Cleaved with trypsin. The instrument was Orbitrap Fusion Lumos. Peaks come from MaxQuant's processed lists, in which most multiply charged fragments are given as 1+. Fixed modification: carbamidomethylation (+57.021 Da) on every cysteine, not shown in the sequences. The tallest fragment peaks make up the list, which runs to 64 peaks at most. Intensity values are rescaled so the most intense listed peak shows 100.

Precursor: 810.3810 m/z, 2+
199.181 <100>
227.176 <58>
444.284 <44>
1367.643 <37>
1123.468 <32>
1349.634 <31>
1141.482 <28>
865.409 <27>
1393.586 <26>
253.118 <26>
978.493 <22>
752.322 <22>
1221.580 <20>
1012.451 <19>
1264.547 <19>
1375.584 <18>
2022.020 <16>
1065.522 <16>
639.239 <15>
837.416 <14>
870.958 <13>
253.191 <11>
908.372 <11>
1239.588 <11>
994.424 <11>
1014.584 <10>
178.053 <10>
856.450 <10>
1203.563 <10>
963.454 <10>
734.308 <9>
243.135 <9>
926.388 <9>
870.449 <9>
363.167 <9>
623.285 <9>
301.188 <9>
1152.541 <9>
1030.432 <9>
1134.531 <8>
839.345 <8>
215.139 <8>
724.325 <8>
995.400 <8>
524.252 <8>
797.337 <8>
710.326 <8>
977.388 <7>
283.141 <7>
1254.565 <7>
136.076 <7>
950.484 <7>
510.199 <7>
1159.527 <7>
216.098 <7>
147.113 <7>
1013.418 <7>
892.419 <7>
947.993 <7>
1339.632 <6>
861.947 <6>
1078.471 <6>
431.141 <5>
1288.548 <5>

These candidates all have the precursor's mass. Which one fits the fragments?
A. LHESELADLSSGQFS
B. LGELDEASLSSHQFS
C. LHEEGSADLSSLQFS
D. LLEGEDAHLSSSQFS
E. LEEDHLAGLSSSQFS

Option D. Number of matched b and y ions: 3 for A, 5 for B, 5 for C, 12 for D and 8 for E.

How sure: very strong
Assignments:
mz,ion
199.18,a2
215.14,internal-LE-CO
216.10,internal-SQ
227.18,b2
243.14,internal-LE
253.12,y2
363.17,y3-H2O
431.14,internal-EGED
837.42,a8
865.41,b8
892.42,y8
963.45,y9
978.49,b9
1065.52,b10
1078.47,y10
1221.58,b12-H2O
1239.59,b12
1264.55,y12
1349.63,b13-H2O
1367.64,b13
1375.58,y13-H2O
1393.59,y13